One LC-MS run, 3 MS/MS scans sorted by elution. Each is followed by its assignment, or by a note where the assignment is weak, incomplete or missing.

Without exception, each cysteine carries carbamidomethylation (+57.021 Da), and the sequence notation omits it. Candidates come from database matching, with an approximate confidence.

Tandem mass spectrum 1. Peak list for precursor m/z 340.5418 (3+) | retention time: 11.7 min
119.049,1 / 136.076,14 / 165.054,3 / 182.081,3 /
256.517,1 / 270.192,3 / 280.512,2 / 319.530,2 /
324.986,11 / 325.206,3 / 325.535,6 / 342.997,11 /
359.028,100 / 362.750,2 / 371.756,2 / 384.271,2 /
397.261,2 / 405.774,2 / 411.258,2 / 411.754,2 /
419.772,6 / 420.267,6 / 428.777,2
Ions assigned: 182.08 y1 +Y, 270.19 b2 +RL, 362.75 b6(2+), 419.77 b7(2+) +N, 411.26 b7-17(2+), 136.08 Imm-Y
Match: RLLRKGNY (moderate, 80%)

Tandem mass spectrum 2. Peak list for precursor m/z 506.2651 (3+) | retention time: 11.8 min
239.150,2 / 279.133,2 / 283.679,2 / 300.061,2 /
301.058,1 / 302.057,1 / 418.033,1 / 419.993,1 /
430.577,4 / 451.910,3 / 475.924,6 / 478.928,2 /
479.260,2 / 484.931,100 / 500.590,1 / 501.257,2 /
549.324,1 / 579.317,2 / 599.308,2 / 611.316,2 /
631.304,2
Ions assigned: 279.13 y2 +PY, 631.30 y11(2+), 283.68 b5(2+), 599.31 y11-64(2+), 239.15 b2-17, 549.32 b5-17, 611.32 b11-17(2+), 484.93 precursor-64(3+), 500.59 precursor-17(3+)
Match: VRGPRPQGM(+15.99)RSPY (moderate, 80%) or VRGPRP(+15.99)QGMRSPY (very low, 5%)
Positional isomers that this scan does not fully resolve.

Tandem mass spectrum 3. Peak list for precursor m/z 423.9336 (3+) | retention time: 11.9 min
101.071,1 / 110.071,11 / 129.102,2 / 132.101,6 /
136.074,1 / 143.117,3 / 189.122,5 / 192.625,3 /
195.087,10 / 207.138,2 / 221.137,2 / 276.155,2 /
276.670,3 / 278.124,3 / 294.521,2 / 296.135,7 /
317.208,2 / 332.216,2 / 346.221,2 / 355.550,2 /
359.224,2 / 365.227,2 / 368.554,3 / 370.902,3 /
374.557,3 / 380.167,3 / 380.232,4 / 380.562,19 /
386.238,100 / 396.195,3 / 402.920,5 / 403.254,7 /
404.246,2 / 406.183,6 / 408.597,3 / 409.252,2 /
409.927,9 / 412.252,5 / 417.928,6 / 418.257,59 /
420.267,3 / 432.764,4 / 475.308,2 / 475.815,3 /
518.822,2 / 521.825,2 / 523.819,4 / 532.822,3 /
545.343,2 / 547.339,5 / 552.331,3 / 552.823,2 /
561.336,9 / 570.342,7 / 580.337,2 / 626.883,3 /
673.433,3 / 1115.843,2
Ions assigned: 132.10 y1 +L, 189.12 y2 +G, 276.16 y3 +S, 545.34 y5 +RI, 673.43 y6 +K, 521.83 y10(2+), 192.63 b3(2+) +ARR, 221.14 b4(2+) +G, 432.76 b8-17(2+), 532.82 b10-17(2+), 561.34 b11-17(2+), 417.93 precursor-18(3+), 418.26 precursor-17(3+)
Match: ARRGGVKRISGL (very high, 99%)

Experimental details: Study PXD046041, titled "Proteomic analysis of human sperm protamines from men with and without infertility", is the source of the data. Organism(s): Homo sapiens. The study assesses protamine isoforms and post-translational modifications in human sperm to find how they differ in infertile men with reduced sperm motility or low sperm count. Sperm from fertile normozoospermic men, infertile asthenozoospermic men and infertile oligoasthenoteratozoospermic men were analysed by top-down and bottom-up LC-MS. These bottom-up runs digest gel-isolated protamine bands with trypsin, chymotrypsin or elastase. Hypotonic sperm lysis, reduction/alkylation, HCl acid extraction and TCA precipitation of protamines; SDS-PAGE protamine 1/2 bands digested with trypsin, chymotrypsin or elastase; nanoLC C18 30 min gradient, Orbitrap Fusion Lumos data-dependent MS/MS. Sample details: material: sperm; extract: acid-extracted protamines, gel bands of protamine 1 and 2. Peptides were generated by digestion with chymotrypsin. The instrument in this experiment was Orbitrap Fusion Lumos.